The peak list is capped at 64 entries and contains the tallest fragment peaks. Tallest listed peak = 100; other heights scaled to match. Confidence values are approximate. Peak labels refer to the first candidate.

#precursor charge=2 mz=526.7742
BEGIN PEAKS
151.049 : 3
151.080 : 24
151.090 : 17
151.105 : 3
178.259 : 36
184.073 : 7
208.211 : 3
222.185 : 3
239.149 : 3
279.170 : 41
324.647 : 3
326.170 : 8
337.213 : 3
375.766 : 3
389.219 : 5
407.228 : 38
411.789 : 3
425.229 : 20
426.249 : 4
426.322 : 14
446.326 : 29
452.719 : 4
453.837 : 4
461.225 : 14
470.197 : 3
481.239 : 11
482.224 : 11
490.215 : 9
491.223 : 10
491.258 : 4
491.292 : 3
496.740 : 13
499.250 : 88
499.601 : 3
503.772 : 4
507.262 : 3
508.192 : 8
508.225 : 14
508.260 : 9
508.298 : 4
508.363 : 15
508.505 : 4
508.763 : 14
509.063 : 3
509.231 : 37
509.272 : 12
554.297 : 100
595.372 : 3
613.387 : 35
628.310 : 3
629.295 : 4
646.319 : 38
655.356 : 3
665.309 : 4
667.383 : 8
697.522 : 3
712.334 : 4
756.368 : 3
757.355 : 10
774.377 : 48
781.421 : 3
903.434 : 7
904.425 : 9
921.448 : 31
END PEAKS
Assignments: 279.170 -> y2 +FL, 407.228 -> y3 +Q, 554.297 -> y4 +F, 667.383 -> y5 +L, 781.421 -> y6 +N, 499.250 -> b5, 646.319 -> b6 +F, 774.377 -> b7 +Q, 921.448 -> b8 +F, 389.219 -> y3-H2O, 481.239 -> b5-H2O, 482.224 -> b5-NH3, 628.310 -> b6-H2O, 629.295 -> b6-NH3, 756.368 -> b7-H2O, 757.355 -> b7-NH3, 903.434 -> b8-H2O, 904.425 -> b8-NH3
Top candidate: EAANLFQFL (99%)
Modified residues: none | Matched intensity: 51% | Cleavages seen: 6 of 8 | Protein: Kelch-like protein 6 (KLHL6, Q8WZ60) | Position in protein: 147-155 | Observed mass: 1051.534 Da | Order not fixed by the main ion series: E1-A3

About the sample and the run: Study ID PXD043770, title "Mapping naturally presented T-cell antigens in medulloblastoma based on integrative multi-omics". Sample origin: Homo sapiens. Conditions of this sample: material: brain tumor tissue; clinical group: medulloblastoma; extract: HLA class I immunoprecipitation (W6/32). No digest: the peptides were measured without adding a protease. Instrument: Orbitrap Fusion Lumos; fragmentation: CID.